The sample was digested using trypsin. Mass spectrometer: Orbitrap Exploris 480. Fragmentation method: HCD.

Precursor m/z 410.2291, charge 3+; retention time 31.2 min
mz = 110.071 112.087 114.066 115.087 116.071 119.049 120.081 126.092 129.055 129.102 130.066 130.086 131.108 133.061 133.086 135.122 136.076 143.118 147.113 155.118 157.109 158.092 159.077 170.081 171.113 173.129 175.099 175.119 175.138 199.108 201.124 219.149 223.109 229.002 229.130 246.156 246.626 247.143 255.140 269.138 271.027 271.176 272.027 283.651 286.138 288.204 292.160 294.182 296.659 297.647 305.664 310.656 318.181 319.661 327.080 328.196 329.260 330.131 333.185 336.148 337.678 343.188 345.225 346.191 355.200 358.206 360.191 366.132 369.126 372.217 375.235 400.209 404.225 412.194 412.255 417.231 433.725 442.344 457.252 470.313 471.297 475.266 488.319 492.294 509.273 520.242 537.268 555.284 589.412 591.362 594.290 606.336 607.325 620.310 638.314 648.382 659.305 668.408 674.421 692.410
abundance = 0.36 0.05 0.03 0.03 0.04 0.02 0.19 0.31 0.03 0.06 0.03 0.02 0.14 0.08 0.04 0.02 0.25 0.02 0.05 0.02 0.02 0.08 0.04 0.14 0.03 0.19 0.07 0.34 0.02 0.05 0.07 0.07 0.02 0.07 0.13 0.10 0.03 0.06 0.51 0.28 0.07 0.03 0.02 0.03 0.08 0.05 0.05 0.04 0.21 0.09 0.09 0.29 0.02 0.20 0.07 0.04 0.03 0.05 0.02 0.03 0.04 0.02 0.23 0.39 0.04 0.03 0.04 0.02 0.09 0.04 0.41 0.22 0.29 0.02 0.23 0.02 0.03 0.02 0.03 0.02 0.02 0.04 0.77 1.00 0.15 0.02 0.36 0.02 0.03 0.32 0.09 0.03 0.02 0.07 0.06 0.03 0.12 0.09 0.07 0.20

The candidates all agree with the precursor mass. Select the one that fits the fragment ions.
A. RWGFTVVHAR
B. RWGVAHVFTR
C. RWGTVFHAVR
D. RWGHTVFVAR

Answer: D

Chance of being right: 99%
Marked peaks: imm. H (110.071), imm. R-17 (112.087), imm. F (120.081), internal-VA-28 (143.118), y1-18 (157.109), y1-17 (158.092), internal-VA (171.113), internal-TV-28 (173.129), y1 (175.119), internal-TV (201.124), internal-VF-28 (219.149), y2-17 (229.130), y2 (246.156), internal-VF (247.143), b4^2 (269.138), b5-18^2 (310.656), internal-FVA (318.181), b5^2 (319.661), y3-17 (328.196), b2 (343.188), y3 (345.225), b6-18^2 (360.191), a3 (372.217), b3 (400.209), parent-18^3 (404.225), b7-18^2 (433.725), y4-17 (475.266), y4 (492.294), a4 (509.273), b4-17 (520.242), b4 (537.268), y5 (591.362), b5-18 (620.310), b5 (638.314), y6 (692.410)